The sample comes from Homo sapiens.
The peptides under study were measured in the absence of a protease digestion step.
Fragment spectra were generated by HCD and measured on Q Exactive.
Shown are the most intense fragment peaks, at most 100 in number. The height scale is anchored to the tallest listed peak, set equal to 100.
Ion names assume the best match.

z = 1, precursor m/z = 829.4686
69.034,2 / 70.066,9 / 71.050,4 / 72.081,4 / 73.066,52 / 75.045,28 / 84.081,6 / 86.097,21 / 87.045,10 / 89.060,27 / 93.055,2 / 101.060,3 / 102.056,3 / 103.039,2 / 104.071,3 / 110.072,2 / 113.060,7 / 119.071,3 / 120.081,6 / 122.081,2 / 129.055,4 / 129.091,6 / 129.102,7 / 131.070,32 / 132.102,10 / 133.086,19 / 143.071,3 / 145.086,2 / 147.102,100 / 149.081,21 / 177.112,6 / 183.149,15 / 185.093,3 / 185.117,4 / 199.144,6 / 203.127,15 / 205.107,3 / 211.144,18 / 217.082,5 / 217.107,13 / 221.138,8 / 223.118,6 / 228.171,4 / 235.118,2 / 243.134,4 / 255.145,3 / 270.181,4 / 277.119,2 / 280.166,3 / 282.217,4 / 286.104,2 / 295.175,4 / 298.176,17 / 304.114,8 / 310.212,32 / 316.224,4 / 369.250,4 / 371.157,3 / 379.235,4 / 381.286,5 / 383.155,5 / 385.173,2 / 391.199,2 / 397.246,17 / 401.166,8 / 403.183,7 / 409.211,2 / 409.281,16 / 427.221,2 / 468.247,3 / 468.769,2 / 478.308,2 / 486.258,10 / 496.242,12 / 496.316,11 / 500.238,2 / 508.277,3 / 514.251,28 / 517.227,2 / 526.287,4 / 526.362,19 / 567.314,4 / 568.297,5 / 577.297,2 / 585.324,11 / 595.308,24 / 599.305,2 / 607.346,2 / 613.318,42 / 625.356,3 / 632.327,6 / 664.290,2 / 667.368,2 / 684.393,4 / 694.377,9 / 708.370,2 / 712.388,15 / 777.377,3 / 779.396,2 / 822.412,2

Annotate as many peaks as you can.
* 70.066 = imm P
* 72.081 = imm V
* 86.097 = imm L/I
* 102.056 = imm E
* 199.144 = y2-H2O
* 217.082 = b2
* 280.166 = internal SPI-H2O
* 298.176 = internal SPI
* 304.114 = b3
* 310.212 = internal PIV
* 316.224 = y3
* 383.155 = b4-H2O
* 397.246 = internal SPIV
* 401.166 = b4
* 409.281 = internal PIVV
* 427.221 = internal ESPI
* 486.258 = a5
* 496.242 = b5-H2O
* 514.251 = b5
* 526.362 = y5
* 585.324 = a6
* 595.308 = b6-H2O
* 613.318 = b6
* 684.393 = a7
* 694.377 = b7-H2O
* 712.388 = b7

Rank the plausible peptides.
SESPIVVV
Estimated probability: 99%

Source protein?
Signal peptidase complex catalytic subunit SEC11A (SEC11A, P67812), residues 45 to 52; number of other genes with the same peptide: 1.

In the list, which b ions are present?
b2, b3, b4, b5, b6 and b7.

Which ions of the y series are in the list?
y3 and y5.